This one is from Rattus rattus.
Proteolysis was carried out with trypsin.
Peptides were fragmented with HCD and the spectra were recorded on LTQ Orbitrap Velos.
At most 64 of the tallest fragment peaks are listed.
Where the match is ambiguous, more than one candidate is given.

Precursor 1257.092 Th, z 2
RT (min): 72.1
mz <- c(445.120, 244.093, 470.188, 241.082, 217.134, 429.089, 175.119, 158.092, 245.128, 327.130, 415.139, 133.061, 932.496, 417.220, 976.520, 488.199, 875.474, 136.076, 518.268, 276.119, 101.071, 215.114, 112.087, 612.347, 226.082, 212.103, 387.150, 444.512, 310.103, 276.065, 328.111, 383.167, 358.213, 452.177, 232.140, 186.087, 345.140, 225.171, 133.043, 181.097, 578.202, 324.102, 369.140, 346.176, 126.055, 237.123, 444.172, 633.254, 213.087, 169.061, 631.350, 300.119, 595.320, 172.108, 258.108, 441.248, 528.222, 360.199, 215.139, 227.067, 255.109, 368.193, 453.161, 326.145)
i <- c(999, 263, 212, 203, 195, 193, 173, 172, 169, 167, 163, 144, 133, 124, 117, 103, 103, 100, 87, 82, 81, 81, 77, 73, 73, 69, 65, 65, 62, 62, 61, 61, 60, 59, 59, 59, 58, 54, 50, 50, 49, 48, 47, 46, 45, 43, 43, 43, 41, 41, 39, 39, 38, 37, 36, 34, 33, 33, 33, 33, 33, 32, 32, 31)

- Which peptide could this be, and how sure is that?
  [Acetyl]-TDQTYC[Carbamidomethyl]DRLVQDTPFLTGQGR
Confidence in the match: high, 99%
Close rivals: none

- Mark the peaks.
  b4-H2O	470.19
b2-H2O	241.08
y1	175.12
y1-NH3	158.09
int(DQT-H2O)	327.13
y4	417.22
y9	976.52
b4	488.20
y8	875.47
immonium Y	136.08
y5	518.27
immonium Q	101.07
y2-NH3	215.11
immonium R-NH3	112.09
b3	387.15
int(PFL)	358.21
y2	232.14
int(DQT)	345.14
immonium C(cam)	133.04
b3-H2O	369.14
int(TPF)	346.18
b5-H2O	633.25
y6	631.35
y3	360.20